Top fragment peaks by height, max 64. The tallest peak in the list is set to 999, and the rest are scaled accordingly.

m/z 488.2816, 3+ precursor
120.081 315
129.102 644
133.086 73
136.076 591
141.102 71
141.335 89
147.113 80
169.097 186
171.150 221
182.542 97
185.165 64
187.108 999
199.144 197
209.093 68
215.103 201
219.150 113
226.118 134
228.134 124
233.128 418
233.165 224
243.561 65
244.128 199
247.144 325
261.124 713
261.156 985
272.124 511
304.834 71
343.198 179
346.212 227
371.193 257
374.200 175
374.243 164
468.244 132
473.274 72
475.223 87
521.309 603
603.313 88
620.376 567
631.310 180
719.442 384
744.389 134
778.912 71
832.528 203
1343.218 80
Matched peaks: y1 147.113 | y2 261.156 | y3 374.243 | y4 521.309 | y5 620.376 | y6 719.442 | y7 832.528 | b2 215.103 | b3 272.124 | b4 371.193 | b5 468.244 | b6 631.310 | b7 744.389 | y1-H2O 129.102 | a2 187.108 | a3 244.128 | a4 343.198 | a6 603.313 | internal VV-CO 171.150 | internal VV 199.144 | internal VF-CO 219.150 | internal LN 228.134 | internal PY-CO 233.128 | internal VF 247.144 | internal PY 261.124 | internal VVF 346.212 | internal VPYI 473.274 | immonium F 120.081 | immonium Y 136.076
Putative peptide: N(+0.98)VGVPYIVVFLNK, almost certain
Modified residues: deamidation on N1 | Molecular formula: C71H111N15O18 | Calculated mass: 1461.8232 Da | Mass error: -0.1 ppm | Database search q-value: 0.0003 | Protein match: Elongation factor Tu (tuf, P33166) | Location: 126-138 | Order not shown by the fragments: N1-V2

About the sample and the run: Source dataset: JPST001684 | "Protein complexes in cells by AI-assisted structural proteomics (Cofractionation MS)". The sample originates from Bacillus subtilis subsp. subtilis str. 168. Recorded for this sample: strain: 168. Enzymatic digestion was performed using trypsin. Instrument = Q Exactive.